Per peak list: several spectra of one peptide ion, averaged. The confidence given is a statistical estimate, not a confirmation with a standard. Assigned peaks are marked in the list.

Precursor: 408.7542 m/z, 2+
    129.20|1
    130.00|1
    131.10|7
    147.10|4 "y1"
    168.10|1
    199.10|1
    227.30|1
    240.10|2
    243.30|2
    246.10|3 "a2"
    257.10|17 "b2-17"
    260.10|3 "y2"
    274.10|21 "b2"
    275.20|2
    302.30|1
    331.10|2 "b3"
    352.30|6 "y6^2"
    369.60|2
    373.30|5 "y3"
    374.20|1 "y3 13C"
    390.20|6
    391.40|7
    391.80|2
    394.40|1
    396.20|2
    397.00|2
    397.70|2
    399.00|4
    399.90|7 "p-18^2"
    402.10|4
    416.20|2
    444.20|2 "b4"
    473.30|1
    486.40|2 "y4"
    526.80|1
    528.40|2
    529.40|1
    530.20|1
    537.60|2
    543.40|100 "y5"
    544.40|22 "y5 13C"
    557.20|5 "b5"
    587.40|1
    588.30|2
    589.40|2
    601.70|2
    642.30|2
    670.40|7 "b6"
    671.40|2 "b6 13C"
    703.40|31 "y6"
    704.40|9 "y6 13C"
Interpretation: LC[+57.0215]GILIK (secure)

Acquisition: The sample was obtained from Schizosaccharomyces pombe. For these spectra the fragmentation method was CID. Fragment masses are of low resolution, good to about 0.5 m/z.